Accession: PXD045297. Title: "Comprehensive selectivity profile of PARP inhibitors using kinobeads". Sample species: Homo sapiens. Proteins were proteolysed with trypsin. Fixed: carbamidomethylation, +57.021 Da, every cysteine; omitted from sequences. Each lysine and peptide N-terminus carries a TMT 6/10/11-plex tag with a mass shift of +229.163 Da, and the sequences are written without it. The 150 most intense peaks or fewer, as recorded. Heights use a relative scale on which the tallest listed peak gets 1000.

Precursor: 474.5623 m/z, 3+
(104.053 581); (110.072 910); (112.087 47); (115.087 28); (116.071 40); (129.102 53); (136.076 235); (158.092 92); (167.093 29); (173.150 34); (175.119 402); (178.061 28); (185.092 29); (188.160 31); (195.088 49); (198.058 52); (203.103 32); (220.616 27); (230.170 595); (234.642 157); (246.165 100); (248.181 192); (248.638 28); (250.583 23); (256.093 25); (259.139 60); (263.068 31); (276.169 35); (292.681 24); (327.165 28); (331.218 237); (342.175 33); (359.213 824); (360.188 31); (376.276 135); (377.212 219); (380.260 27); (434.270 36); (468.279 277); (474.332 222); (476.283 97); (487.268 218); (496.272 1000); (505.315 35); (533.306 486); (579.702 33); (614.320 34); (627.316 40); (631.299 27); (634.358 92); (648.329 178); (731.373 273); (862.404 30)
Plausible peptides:
  EHMM[Oxidation]DGVTTR (good)
Formula: C54[13C]4H97N16[15N]O20S2
Precursor mass error: +0.6 ppm
Intensity explained: 76%
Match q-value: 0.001
Species: Homo sapiens
Fragment assignments: b2 496.272; Imm-H 110.072; b1 359.213; cleaved tag 230.170; Imm-M 104.053; y5 533.306; y1 175.119; a2 468.279; y7-CH4SO 731.373; a1 331.218; y3 377.212; y6 648.329; y4 476.283; y1-NH3 158.092; y2-NH3 259.139; Imm-R-NH3 112.087; b3 627.316; y2 276.169; TT internal 203.103; M[Oxidation]D internal 263.068; y3-NH3 360.188; y8-CH4SO 862.404; TT-H2O internal 185.092; b2++ 248.638; y6-NH3 631.299